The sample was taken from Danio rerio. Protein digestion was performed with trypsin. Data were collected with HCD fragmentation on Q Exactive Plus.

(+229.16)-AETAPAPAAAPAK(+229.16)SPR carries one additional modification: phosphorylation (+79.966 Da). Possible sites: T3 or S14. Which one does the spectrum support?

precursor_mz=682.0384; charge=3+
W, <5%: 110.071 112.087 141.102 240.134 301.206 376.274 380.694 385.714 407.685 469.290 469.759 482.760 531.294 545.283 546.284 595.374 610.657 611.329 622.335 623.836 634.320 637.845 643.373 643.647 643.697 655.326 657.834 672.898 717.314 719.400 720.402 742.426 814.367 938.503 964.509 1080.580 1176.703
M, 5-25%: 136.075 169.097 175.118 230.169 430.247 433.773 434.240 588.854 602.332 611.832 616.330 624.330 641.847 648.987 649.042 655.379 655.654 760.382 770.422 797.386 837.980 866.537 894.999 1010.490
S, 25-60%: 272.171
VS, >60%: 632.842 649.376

Position of the modification: S14. Written out: (+229.16)-AETAPAPAAAPAK(+229.16)S(+79.97)PR. b3 at 531.294, b4 at 602.332 and b6 at 770.422 can be matched with the modification on S14, but not with it on T3.

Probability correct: 99%
Peak identities: y1 at 175.12, y2 at 272.17, y6 at 964.51, y6²⁺ at 482.76, y10²⁺ at 637.85, b1 at 301.21, b2 at 430.25, b3 at 531.29, b4 at 602.33, b6 at 770.42, b8 at 938.50, b10 at 1080.58, y6-H3PO4 at 866.54, y6-H3PO4²⁺ at 433.77, y7-H3PO4²⁺ at 469.29, y8-NH3²⁺ at 545.28, y10-H3PO4 at 1176.70, y10-H3PO4²⁺ at 588.85, y12-H3PO4²⁺ at 672.90, b14-H3PO4²⁺ at 837.98, a6 at 742.43, prec-H3PO4³⁺ at 649.38, int(AP-CO) at 141.10, int(AP) at 169.10, int(APA) at 240.13, imm. R-NH3 at 112.09, cleaved tag at 230.17